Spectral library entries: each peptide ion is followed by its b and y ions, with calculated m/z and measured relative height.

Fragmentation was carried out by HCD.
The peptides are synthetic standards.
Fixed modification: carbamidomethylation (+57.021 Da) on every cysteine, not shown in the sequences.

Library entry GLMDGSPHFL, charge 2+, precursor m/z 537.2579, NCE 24
132.102,1.7 "y1"
171.113,35.7 "b2"
279.170,2.5 "y2"
302.153,13.5 "b3"
416.229,4.0 "y3"
417.180,13.0 "b4"
452.205,87.8 "y8++"
471.711,1.0 "b9++"
474.202,2.5 "b5"
513.282,27.0 "y4"
561.234,5.3 "b6"
600.314,9.1 "y5"
657.336,48.4 "y6"
772.362,100.0 "y7"
795.345,1.1 "b8"
903.403,77.0 "y8"
942.414,0.8 "b9"

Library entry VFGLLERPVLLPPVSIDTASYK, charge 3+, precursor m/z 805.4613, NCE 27
147.113,1.4 "y1"
247.144,3.2 "b2"
304.166,3.7 "b3"
310.176,0.8 "y2"
397.208,0.9 "y3"
408.242,0.4 "b7++"
417.250,1.1 "b4"
456.769,0.4 "b8++"
506.303,2.9 "b9++"
530.334,1.0 "b5"
540.782,4.9 "y10++"
562.845,6.0 "b10++"
569.293,2.2 "y5"
589.309,100.0 "y11++"
619.387,3.4 "b11++"
645.851,1.4 "y12++"
667.913,2.0 "b12++"
684.320,1.9 "y6"
797.404,1.7 "y7"
815.477,1.6 "b7"
884.436,5.4 "y8"
912.530,0.7 "b8"
943.025,1.8 "y17++"
983.504,2.1 "y9"
999.567,4.3 "y18++"
1011.599,3.0 "b9"
1080.557,15.0 "y10"
1084.620,8.5 "y20++"
1124.683,11.3 "b10"
1158.154,0.9 "y21++"
1177.610,22.5 "y11"
1237.767,37.0 "b11"

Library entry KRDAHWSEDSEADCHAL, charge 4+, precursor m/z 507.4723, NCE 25
132.102,14.7 "y1"
203.139,4.4 "y2"
308.131,13.4 "y5++"
340.198,6.7 "y3"
343.650,28.7 "y6++"
375.841,6.0 "b9+++"
397.706,2.5 "b6++"
404.851,12.7 "b10+++"
441.222,3.8 "b7++"
447.865,14.1 "b11+++"
471.544,5.3 "b12+++"
500.229,26.4 "y4"
505.744,5.9 "b8++"
509.887,3.9 "b13+++"
563.257,57.4 "b9++"
606.773,72.2 "b10++"
615.255,59.1 "y5"
632.596,5.1 "b16+++"
671.295,100.0 "b11++"
686.293,65.4 "y6"
706.813,11.0 "b12++"
815.335,4.6 "y7"

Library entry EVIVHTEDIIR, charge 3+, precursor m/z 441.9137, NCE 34
175.119,21.8 "y1"
229.118,4.3 "b2"
288.203,17.5 "y2"
401.287,29.5 "y3"
442.235,79.8 "y7++"
491.769,17.3 "y8++"
516.314,23.1 "y4"
548.311,6.4 "y9++"
645.357,25.8 "y5"
746.404,100.0 "y6"
808.420,0.8 "b7"
883.463,28.1 "y7"
982.532,4.7 "y8"

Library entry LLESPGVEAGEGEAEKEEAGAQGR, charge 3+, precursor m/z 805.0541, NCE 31
175.119,7.6 "y1"
227.175,50.5 "b2"
232.140,3.3 "y2"
356.218,13.7 "b3"
360.199,3.3 "y3"
431.236,1.8 "y4"
443.250,8.4 "b4"
473.241,2.2 "y9++"
488.258,9.8 "y5"
559.295,11.0 "y6"
573.281,2.4 "y11++"
666.313,6.6 "y13++"
688.337,10.3 "y7"
730.834,2.5 "y14++"
759.345,13.6 "y15++"
794.864,20.4 "y16++"
817.380,12.9 "y8"
859.385,34.8 "y17++"
908.919,9.5 "y18++"
937.430,25.8 "y19++"
945.475,9.0 "y9"
985.956,100.0 "y20++"
1029.472,31.1 "y21++"
1074.517,4.0 "y10"
1093.993,20.4 "y22++"
1145.555,7.0 "y11"
1150.536,5.6 "y23++"
1274.597,2.8 "y12"
1331.619,7.8 "y13"
1517.683,7.5 "y15"
1588.720,5.4 "y16"
1717.762,3.4 "y17"

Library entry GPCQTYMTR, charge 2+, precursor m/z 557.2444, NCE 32
155.081,34.5 "b2"
175.119,100.0 "y1"
276.167,12.4 "y2"
315.112,29.6 "b3"
407.207,16.1 "y3"
443.171,5.1 "b4"
480.207,6.8 "y7++"
528.734,19.6 "y8++"
570.270,32.1 "y4"
671.318,56.8 "y5"
799.377,49.1 "y6"
959.407,47.3 "y7"

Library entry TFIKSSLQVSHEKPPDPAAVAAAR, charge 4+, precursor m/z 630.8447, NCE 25
175.119,0.4 "y1"
244.153,0.3 "y5++"
249.123,2.3 "b2"
317.193,0.7 "y3"
362.207,0.4 "b3"
363.716,5.2 "y8++"
388.230,1.8 "y4"
477.256,0.5 "y14+++"
487.299,1.6 "y5"
506.267,0.4 "y15+++"
518.283,1.0 "y11++"
528.291,0.7 "b14+++"
558.336,2.1 "y6"
598.984,16.9 "b16+++"
629.373,0.8 "y7"
631.335,100.0 "b17+++"
646.852,0.5 "y13++"
655.014,2.4 "b18+++"
677.692,1.9 "y20+++"
678.693,1.9 "b19+++"
679.359,2.1 "b12++"
711.716,1.1 "b20+++"
715.381,1.0 "y14++"
720.390,2.1 "y21+++"
726.426,8.3 "y8"
758.085,2.3 "y22+++"
758.897,0.7 "y15++"
759.074,0.9 "b22+++"
808.431,0.5 "y16++"
897.973,2.6 "b16++"

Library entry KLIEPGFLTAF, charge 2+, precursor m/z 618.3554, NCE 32
166.086,100.0 "y1"
237.123,49.4 "y2"
242.186,4.6 "b2"
338.171,4.8 "y3"
355.270,14.4 "b3"
393.231,4.7 "b7++"
484.313,45.4 "b4"
500.297,8.7 "b9++"
638.387,34.1 "b6"
752.398,19.3 "y7"
785.456,89.7 "b7"
898.540,50.6 "b8"
999.587,32.3 "b9"
1070.625,20.9 "b10"

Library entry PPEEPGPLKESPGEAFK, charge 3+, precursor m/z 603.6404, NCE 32
147.113,78.8 "y1"
183.113,7.9 "y3++"
195.113,11.6 "b2"
294.181,39.4 "y2"
324.155,14.9 "b3"
324.671,12.4 "y6++"
365.218,37.2 "y3"
453.198,49.7 "b4"
496.756,15.0 "y9++"
537.777,20.6 "b10++"
551.282,14.1 "y5"
581.293,23.1 "b11++"
607.272,83.7 "b6"
630.335,13.7 "y12++"
648.335,86.7 "y6"
678.862,74.7 "y13++"
722.851,13.5 "b14++"
735.367,71.8 "y7"
758.370,20.1 "b15++"
807.904,23.3 "y15++"
817.409,80.0 "b8"
856.430,100.0 "y16++"
864.410,72.5 "y8"
945.504,18.8 "b9"
992.505,29.2 "y9"
1356.716,13.2 "y13"

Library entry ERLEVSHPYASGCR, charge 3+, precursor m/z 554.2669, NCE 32
175.119,6.6 "y1"
286.151,2.5 "b2"
335.150,0.5 "y2"
357.155,0.6 "y6++"
357.693,1.0 "b6++"
392.171,5.0 "y3"
399.235,0.7 "b3"
405.682,100.0 "y7++"
426.222,20.6 "b7++"
474.211,4.5 "y8++"
474.749,4.7 "b8++"
479.203,24.1 "y4"
517.727,1.5 "y9++"
528.278,9.3 "b4"
550.240,86.4 "y5"
556.280,7.3 "b9++"
567.261,3.4 "y10++"
591.799,4.0 "b10++"
627.346,10.3 "b5"
631.783,1.4 "y11++"
635.315,0.9 "b11++"
663.826,1.1 "b12++"
688.325,3.3 "y12++"
713.304,59.6 "y6"
714.378,50.0 "b6"
743.841,0.5 "b13++"
810.356,92.7 "y7"
851.437,75.4 "b7"
947.415,0.6 "y8"
1034.447,0.5 "y9"

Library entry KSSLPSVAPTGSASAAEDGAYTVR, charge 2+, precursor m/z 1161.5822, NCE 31
175.119,14.5 "y1"
216.134,3.6 "b2"
274.187,1.8 "y2"
375.235,5.2 "y3"
416.250,29.9 "b4"
513.303,2.2 "b5"
538.298,4.0 "y4"
600.335,6.8 "b6"
609.336,2.2 "y5"
666.357,70.6 "y6"
699.404,30.7 "b7"
770.441,46.6 "b8"
776.866,10.9 "y16++"
781.384,10.6 "y7"
812.384,4.9 "y17++"
910.427,5.6 "y8"
953.961,27.2 "y20++"
981.464,9.0 "y9"
1010.503,4.8 "y21++"
1052.501,5.9 "y10"
1097.535,6.1 "y23++"
1139.533,13.1 "y11"
1183.632,3.7 "b13"
1210.570,7.1 "y12"
1297.602,5.5 "y13"
1354.623,10.5 "y14"
1455.671,5.7 "y15"
1552.724,100.0 "y16"
1623.761,49.1 "y17"
1656.807,6.0 "b18"
1722.829,6.7 "y18"
1809.861,5.6 "y19"
1906.914,28.1 "y20"

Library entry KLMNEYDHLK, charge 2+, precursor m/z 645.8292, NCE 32
147.113,29.8 "y1"
242.186,23.6 "b2"
260.197,28.8 "y2"
373.227,10.1 "b3"
397.256,54.5 "y3"
487.270,2.1 "b4"
512.283,15.0 "y4"
516.234,62.3 "b8++"
525.240,4.6 "y8++"
572.776,12.2 "b9++"
581.782,13.9 "y9++"
616.312,5.3 "b5"
675.346,22.5 "y5"
779.376,4.9 "b6"
804.389,16.7 "y6"
894.403,58.1 "b7"
918.432,44.3 "y7"
1031.462,45.4 "b8"
1049.472,100.0 "y8"
1144.546,17.4 "b9"
1162.556,55.3 "y9"